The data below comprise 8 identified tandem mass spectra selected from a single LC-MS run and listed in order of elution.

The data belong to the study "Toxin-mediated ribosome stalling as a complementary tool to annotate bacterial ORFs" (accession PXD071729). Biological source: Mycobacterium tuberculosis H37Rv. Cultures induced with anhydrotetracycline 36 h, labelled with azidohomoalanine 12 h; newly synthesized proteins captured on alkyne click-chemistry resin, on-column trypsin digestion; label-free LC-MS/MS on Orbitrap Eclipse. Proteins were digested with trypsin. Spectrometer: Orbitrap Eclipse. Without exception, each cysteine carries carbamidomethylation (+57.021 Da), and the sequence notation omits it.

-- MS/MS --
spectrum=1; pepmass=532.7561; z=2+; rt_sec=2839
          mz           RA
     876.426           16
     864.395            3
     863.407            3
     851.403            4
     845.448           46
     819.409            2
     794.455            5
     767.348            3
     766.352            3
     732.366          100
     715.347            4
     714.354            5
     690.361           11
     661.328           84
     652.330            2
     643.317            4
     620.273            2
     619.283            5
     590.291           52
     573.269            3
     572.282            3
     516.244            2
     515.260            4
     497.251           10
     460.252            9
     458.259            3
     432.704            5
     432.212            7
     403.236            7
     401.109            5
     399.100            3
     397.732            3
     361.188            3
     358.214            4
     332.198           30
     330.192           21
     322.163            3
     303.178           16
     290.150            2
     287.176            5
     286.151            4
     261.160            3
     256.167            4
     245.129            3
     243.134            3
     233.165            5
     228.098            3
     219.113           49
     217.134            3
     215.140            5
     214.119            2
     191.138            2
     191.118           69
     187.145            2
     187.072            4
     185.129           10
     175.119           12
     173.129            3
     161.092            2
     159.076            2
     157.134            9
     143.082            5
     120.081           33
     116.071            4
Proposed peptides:
1) STGEVMGIDR 90%
Annotation: 161.092 a2, 175.119 y1, 228.098 b3-H2O, 290.150 y2, 460.252 y4, 690.361 y6, 819.409 y7, 876.426 y8
Probably co-isolated: AFLAAGTEQR, charge 2, m/z 532.28; its peaks: 219.113 b2, 303.178 y2, 332.198 b3, 403.236 b4, 590.291 y5, 661.328 y6, 732.366 y7, 845.448 y8

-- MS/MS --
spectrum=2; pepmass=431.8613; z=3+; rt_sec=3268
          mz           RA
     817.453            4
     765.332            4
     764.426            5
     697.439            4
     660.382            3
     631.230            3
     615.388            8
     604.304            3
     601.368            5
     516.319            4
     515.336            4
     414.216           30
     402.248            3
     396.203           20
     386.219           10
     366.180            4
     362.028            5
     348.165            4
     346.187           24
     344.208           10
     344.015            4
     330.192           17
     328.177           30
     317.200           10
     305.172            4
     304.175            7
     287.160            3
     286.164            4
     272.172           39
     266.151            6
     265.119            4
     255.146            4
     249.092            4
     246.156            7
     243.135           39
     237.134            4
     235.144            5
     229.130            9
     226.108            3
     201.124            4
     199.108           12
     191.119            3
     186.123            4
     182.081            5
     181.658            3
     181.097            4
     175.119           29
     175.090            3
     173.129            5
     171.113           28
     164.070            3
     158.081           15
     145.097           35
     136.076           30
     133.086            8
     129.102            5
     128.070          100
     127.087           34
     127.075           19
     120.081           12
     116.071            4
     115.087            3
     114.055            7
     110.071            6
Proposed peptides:
1) YEVHFACDPR 90%
Annotation: 110.071 immonium H, 120.081 immonium F, 136.076 immonium Y, 175.119 y1, 255.146 y2-NH3, 265.119 b4 2+, 272.172 y2, 765.332 y6

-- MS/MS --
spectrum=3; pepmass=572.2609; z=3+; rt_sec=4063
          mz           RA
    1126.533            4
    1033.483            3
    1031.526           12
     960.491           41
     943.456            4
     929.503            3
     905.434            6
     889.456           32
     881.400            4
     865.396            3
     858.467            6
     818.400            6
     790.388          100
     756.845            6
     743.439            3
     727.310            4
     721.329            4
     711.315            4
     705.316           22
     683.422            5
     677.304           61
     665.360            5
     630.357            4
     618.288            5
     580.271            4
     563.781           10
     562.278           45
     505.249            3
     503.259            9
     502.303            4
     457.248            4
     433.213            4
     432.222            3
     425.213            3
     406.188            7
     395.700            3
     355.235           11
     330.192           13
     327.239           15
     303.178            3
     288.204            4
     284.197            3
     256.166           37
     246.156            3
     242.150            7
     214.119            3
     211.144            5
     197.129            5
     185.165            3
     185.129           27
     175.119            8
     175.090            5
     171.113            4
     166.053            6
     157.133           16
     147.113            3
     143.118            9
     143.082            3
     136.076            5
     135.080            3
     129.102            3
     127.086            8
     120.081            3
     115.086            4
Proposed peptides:
1) AMAAEDPEAKEDYFK 90%
Annotation: 120.081 immonium F, 129.102 y1-H2O, 136.076 immonium Y, 147.113 y1, 175.090 a2, 457.248 y3, 563.781 y9 2+, 677.304 y11-NH3 2+, 721.329 y12 2+, 756.845 y13 2+, 1126.533 y9
Probably co-isolated: LAAVLDGVCAR, charge 2, m/z 572.81; its peaks: 175.119 y1, 185.129 b2, 246.156 y2, 256.166 b3, 355.235 b4, 406.188 y3, 562.278 y5, 790.388 y7, 889.456 y8, 960.491 y9, 1031.526 y10

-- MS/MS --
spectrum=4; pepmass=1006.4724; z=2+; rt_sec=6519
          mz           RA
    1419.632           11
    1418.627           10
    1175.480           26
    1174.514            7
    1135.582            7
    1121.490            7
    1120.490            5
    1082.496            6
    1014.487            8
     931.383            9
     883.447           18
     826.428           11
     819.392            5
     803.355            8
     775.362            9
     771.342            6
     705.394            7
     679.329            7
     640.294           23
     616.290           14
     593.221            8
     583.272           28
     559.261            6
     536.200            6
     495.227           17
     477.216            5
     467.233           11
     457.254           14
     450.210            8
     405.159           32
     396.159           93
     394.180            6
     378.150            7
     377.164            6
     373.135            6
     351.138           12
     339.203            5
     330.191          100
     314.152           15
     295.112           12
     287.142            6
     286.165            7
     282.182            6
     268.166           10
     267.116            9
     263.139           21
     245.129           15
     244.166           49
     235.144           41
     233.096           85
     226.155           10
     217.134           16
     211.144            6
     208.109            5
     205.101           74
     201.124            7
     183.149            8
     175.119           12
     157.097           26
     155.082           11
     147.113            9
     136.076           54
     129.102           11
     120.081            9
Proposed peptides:
1) TMYVVPFCMGPLGAEDPK 99%
Annotation: 120.081 immonium F, 129.102 y1-H2O, 136.076 immonium Y, 147.113 y1, 155.082 GP internal, 183.149 PL-CO internal, 205.101 a2, 211.144 PL internal, 217.134 PF-CO internal, 226.155 y2-H2O, 233.096 b2, 235.144 YV-CO internal, 244.166 y2, 245.129 PF internal, 263.139 YV internal, 267.116 MY-CO internal, 268.166 GPL internal, 295.112 MY internal, 339.203 PLGA internal, 373.135 GAED internal, 378.150 b3-H2O, 394.180 MYV internal, 396.159 b3, 405.159 PFC internal, 467.233 a4, 477.216 b4-H2O, 495.227 b4, 536.200 PFCM internal, 559.261 y5, 583.272 PLGAED internal, 593.221 PFCMG internal, 616.290 y6, 826.428 y8, 883.447 y9, 1014.487 y10, 1174.514 y11, 1418.627 y13, 1419.632 y13 M+1

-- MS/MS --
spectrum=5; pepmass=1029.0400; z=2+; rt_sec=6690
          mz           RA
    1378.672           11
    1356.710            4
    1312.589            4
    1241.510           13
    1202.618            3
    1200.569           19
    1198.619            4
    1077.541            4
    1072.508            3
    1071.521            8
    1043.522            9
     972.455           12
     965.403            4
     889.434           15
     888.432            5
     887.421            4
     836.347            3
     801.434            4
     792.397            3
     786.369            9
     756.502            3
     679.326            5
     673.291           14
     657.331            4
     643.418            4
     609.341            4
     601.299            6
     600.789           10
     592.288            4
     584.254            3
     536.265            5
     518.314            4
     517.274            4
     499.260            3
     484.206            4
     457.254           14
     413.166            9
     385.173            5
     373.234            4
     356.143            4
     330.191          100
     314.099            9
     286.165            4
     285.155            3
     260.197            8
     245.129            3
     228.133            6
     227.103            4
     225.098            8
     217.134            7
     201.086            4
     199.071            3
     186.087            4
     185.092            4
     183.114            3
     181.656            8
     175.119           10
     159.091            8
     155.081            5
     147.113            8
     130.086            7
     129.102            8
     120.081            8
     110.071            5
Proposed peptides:
1) TREGNDLWVELAEANVLK 90%
Annotation: 129.102 y1-H2O, 130.086 y1-NH3, 147.113 y1, 159.091 immonium W, 260.197 y2, 285.155 ANV internal, 536.265 b9 2+, 600.789 b10 2+, 657.331 b11 2+, 673.291 b6, 786.369 b7, 972.455 b8, 1043.522 a9, 1071.521 b9, 1200.569 b10

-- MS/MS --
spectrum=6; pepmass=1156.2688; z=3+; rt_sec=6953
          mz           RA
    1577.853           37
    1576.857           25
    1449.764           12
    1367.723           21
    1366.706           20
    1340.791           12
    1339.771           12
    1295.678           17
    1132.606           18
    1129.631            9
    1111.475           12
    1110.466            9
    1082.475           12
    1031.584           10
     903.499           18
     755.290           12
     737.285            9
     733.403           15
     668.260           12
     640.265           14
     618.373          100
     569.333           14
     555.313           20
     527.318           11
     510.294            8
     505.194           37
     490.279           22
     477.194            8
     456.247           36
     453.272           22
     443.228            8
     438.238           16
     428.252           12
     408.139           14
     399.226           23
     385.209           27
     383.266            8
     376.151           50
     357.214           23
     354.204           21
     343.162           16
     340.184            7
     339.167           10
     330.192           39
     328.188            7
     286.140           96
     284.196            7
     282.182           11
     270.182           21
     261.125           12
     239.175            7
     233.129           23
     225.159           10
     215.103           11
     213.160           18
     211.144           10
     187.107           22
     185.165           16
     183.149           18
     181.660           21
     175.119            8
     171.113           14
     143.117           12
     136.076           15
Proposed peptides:
1) VADVLGIPYDEYSQGGLLPIAYTQGIDFRPAK 90%
Annotation: 136.076 immonium Y, 143.117 a2, 171.113 b2, 270.182 VLG internal, 282.182 PIA internal, 284.196 LGI internal, 286.140 b3, 328.188 DVL internal, 357.214 a4, 376.151 PYD internal, 383.266 VLGI internal, 385.209 b4, 399.226 ADVL internal, 408.139 YDE internal, 505.194 PYDE internal, 527.318 a6, 555.313 b6, 618.373 y5, 668.260 PYDEY internal, 733.403 y6, 755.290 PYDEYS internal, 903.499 y8, 1031.584 y9, 1132.606 y10, 1295.678 y11, 1366.706 y12, 1576.857 y14, 1577.853 y14 M+1

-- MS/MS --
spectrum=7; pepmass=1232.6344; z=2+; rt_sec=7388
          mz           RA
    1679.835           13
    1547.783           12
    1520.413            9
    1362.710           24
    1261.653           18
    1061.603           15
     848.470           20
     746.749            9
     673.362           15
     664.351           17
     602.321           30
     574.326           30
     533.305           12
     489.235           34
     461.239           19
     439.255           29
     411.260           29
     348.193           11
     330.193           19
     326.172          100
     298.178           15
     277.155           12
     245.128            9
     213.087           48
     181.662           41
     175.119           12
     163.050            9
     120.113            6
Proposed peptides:
1) LPDIYIAMGQTAENVAIMTGISR 90%
Annotation: 175.119 y1, 213.087 PD internal, 245.128 y2-NH3, 277.155 IY internal, 298.178 a3, 326.172 b3, 348.193 YIA internal, 411.260 a4, 439.255 b4, 489.235 PDIY internal, 533.305 y5, 574.326 a5, 602.321 b5, 664.351 y6, 673.362 PDIYIA internal, 848.470 y8, 1261.653 y12, 1362.710 y13, 1547.783 y15

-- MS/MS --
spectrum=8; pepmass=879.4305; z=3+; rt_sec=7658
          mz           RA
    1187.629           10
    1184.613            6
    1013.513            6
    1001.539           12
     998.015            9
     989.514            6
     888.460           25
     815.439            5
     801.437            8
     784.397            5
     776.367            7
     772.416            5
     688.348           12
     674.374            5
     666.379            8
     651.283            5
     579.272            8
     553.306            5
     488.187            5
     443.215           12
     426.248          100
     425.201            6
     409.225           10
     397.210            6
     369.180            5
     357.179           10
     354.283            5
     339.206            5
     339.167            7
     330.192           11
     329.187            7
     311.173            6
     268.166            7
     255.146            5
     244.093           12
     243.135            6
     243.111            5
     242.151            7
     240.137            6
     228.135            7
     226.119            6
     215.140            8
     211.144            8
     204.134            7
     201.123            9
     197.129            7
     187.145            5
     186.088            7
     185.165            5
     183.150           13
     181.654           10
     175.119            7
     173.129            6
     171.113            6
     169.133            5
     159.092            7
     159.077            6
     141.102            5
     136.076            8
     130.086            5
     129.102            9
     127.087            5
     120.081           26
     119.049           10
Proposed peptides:
1) ENLLTIMGPSDMFGELSIFDPGPR 90%
Annotation: 120.081 immonium F, 173.129 LS-CO internal, 175.119 y1, 187.145 LT-CO internal, 197.129 LT-H2O internal, 201.123 LS internal, 215.140 LT internal, 228.135 NL internal, 243.135 EL internal, 244.093 b2, 255.146 y2-NH3, 329.187 y3, 339.167 b3-H2O, 357.179 b3, 409.225 y4-NH3, 426.248 y4, 553.306 b5-H2O, 666.379 b6-H2O, 688.348 y6, 784.397 y7-NH3, 801.437 y7, 815.439 b7, 888.460 y8, 1001.539 y9, 1187.629 y11